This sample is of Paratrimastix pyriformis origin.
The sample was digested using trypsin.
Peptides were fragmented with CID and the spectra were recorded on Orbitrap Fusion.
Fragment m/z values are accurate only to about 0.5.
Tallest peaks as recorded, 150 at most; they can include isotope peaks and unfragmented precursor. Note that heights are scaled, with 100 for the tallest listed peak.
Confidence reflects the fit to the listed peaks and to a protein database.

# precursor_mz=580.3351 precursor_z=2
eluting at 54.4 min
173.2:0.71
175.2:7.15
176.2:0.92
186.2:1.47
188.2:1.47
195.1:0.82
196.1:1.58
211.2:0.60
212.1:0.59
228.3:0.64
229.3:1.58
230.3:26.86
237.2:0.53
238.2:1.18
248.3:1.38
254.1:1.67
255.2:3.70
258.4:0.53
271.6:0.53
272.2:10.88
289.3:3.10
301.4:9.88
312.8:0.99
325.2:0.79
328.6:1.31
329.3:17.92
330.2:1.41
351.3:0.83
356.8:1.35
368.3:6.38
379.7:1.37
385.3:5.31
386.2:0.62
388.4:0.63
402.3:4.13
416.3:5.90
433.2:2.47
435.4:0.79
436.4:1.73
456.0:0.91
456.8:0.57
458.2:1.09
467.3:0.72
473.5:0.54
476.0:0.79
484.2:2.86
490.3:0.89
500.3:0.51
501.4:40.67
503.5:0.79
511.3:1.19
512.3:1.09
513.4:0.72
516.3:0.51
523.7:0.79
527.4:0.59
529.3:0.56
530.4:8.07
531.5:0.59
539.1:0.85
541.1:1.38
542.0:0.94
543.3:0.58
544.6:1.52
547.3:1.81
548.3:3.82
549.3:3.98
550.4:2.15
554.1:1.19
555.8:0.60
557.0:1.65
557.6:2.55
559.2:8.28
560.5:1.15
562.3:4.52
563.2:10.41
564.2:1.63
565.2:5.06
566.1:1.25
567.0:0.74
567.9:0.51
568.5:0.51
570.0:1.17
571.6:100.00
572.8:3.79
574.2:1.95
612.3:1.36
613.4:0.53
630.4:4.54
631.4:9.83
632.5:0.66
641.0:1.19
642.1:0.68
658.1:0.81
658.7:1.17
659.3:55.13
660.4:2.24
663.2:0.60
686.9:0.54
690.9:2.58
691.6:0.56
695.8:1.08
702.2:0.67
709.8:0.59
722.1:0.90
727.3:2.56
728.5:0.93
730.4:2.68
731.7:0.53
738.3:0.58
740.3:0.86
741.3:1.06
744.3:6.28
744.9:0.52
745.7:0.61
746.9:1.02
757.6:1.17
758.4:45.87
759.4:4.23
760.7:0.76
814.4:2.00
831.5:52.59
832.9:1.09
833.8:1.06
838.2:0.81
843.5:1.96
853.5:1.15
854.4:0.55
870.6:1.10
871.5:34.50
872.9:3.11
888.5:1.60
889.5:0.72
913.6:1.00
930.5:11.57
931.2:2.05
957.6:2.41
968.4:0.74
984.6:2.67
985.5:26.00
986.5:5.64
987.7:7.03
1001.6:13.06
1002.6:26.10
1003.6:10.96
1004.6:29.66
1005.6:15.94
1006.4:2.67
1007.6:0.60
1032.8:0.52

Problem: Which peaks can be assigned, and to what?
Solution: y1 +R at 175.2, y2 +N at 289.3, y3 +I at 402.3, y4 +V at 501.4, y5 +E at 630.4, y6 +N at 744.3, y7 +S at 831.5, b1 +[TMT6plex]-V at 329.3, b2 +S at 416.3, b3 +N at 530.4, b4 +E at 659.3, b5 +V at 758.4, b6 +I at 871.5, b7 +N at 985.5, y2-17 at 272.2, y3-17 at 385.3, y4-17 at 484.2, y6-17 at 727.3, a1 at 301.4, a4 at 631.4, a5 at 730.4, a7 at 957.6, prec-18^2 at 571.6, y3-17 M+1 at 386.2, b3 M+1 at 531.5, b4 M+1 at 660.4, b5 M+1 at 759.4, b7 M+1 at 986.5

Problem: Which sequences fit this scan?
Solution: [TMT6plex]-VSNEVINR (confidence 99%)

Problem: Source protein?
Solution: Dynein heavy chain 2 (PAPYR_7518, A0ABQ8UCZ1), residues 249 to 256.